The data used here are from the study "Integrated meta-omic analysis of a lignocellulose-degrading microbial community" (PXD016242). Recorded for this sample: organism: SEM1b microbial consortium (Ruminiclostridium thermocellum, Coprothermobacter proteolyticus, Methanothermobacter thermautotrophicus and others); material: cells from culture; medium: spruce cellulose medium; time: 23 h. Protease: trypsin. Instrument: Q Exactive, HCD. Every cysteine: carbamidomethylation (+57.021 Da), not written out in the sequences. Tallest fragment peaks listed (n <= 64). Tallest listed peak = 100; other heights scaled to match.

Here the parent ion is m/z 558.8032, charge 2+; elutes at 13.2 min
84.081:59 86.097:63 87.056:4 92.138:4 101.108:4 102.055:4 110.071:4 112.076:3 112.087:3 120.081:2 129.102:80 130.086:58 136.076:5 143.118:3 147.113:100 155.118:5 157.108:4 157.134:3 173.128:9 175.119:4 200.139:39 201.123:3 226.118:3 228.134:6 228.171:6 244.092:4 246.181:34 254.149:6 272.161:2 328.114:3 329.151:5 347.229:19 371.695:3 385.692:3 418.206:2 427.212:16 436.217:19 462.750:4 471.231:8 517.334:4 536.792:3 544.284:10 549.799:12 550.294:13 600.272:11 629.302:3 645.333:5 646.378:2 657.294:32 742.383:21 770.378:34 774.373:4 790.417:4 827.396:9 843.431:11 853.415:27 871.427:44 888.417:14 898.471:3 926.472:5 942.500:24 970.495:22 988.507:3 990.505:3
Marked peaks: 147.113 [y1], 246.181 [y2], 347.229 [y3], 517.334 [y5], 646.378 [y6], 471.231 [b4], 600.272 [b5], 657.294 [b6], 329.151 [b6^2+], 770.378 [b7], 385.692 [b7^2+], 871.427 [b8], 436.217 [b8^2+], 970.495 [b9], 129.102 [y1-H2O], 130.086 [y1-NH3], 228.171 [y2-H2O], 853.415 [b8-H2O], 427.212 [b8-H2O^2+], 629.302 [a6], 742.383 [a7], 843.431 [a8], 942.500 [a9], 549.799 [p-H2O^2+], 550.294 [p-NH3^2+], 173.128 [int. TV-CO], 201.123 [int. TV], 244.092 [int. NE], 254.149 [int. GIT-H2O], 272.161 [int. GIT], 84.081 [imm. K-NH3], 86.097 [imm. L/I], 87.056 [imm. N], 101.108 [imm. K], 102.055 [imm. E], 112.087 [imm. R-NH3]
Plausible peptides:
#1 RANEEGITVK [firm, 99%]
Modifications: none | Chemical formula: C46H81N15O17 | Calculated mass: 1115.5935 Da | Protein: Cysteine--tRNA ligase (cysS, A3DH43) | Protein positions: 76-85 | Protein's organism: Acetivibrio thermocellus | Neutral mass: 1115.592 Da